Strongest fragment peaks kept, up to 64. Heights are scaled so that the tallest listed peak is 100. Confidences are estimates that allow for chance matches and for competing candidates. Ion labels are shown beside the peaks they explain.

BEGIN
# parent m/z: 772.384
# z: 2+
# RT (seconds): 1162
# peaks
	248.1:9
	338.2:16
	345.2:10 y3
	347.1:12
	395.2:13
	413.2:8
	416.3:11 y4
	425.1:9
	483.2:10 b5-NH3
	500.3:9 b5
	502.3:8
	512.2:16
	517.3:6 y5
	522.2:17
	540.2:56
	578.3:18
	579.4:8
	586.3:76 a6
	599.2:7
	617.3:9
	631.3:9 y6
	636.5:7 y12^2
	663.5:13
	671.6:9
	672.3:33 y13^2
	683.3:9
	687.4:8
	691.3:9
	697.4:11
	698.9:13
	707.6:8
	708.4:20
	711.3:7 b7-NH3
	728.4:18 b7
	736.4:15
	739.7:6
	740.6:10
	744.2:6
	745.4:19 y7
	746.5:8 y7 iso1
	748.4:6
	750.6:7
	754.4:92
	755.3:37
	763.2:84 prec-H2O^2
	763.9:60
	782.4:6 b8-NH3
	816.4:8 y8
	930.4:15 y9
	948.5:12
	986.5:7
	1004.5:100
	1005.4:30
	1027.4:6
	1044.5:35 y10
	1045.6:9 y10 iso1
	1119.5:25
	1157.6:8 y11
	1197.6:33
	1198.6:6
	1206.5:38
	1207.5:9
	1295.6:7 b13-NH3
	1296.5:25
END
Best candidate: SNANINNANNTALGR
Match confidence: 99%
Modifications: none
Elemental formula: C60H102N24O24
Matched intensity: 32%
Neutral mass: 1542.753 Da
Termini: one end was not made by the enzyme
Stretches of unproven order: S1-N2, L13-R15

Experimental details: Recorded for this sample: run type: standard; material: synthetic tryptic peptide pool. Recorded with CID fragmentation (instrument: Orbitrap Fusion ETD). Fragment tolerance: 0.5 m/z. No biological sample was used; the peptides were synthesised.